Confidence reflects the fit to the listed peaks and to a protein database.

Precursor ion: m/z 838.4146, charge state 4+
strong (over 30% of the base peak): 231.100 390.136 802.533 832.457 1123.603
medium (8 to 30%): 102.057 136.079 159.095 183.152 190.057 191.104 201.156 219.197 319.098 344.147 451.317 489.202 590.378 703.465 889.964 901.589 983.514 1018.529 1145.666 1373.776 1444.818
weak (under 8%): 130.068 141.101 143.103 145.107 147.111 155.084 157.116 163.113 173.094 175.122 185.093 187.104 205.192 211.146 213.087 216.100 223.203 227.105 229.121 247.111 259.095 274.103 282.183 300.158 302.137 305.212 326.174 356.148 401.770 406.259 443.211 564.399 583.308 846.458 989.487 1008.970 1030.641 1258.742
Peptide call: [+42.0106]-M[+15.9949]EAVSAWGNTPLASVDPEIHDLIEHEK[+304.2054] - fairly high
Molecular formula: C140[13C]7H228N37[15N]O49S
Theoretical neutral mass: 3349.6443 Da
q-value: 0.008
Precursor neutral mass: 3349.629 Da
Peak labels: {"int. PLA": 282.18, "int. EAV": 300.16, "int. SVD": 302.14, "whole tag": 305.21, "b2": 319.10, "b3": 390.14, "y1": 451.32, "b4": 489.20, "int. PLASVD": 583.31, "y11++": 832.46, "y4": 846.46, "y12++": 889.96, "y15++": 1018.53, "y17++": 1123.60}

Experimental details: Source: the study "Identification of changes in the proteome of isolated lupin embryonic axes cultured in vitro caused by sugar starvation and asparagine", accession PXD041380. The study's record names Lupinus albus and Lupinus mutabilis. The study asks how sugar starvation and asparagine feeding change the proteome of lupin embryonic axes, with a focus on lipid breakdown, peroxisomes and autophagy. Embryonic axes of white lupin and Andean lupin were isolated from imbibed seeds and cultured for 96 h in the dark on Heller medium with or without 60 mM sucrose, each with or without 35 mM asparagine. Proteins were compared by multiplexed iTRAQ labelling in three independent experiments. Conditions of this sample: material: embryonic axes; time: 96 h in vitro culture; medium: Heller medium. The enzyme used for digestion was trypsin. Instrument of acquisition: Q Exactive.